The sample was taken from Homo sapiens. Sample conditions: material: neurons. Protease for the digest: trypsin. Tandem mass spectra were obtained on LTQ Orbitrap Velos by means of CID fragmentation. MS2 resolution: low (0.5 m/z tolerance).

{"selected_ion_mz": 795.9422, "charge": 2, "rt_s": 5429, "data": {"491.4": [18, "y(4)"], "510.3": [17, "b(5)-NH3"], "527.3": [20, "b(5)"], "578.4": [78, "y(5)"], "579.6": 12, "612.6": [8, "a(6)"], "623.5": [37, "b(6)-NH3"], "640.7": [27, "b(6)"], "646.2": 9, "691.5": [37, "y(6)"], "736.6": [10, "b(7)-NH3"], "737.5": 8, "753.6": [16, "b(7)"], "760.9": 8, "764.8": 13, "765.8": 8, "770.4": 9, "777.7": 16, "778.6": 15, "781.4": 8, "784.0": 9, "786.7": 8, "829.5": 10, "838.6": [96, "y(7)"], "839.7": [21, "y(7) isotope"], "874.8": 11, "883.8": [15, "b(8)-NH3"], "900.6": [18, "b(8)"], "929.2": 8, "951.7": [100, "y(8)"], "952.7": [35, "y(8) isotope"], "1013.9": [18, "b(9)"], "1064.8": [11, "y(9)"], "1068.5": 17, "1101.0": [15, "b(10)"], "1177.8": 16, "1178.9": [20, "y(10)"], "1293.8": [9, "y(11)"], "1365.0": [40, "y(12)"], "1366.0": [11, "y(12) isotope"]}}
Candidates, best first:
  IIADNIIFLSDQTK | 99%
PTMs: none | Chemical formula: C72H119N17O23 | Error: +2.1 ppm | Intensity explained: 78% | From protein: Single-stranded DNA-binding protein, mitochondrial (SSBP1, Q04837) | Taxon: Homo sapiens | Observed mass: 1589.870 Da | Specificity: one end was not made by the enzyme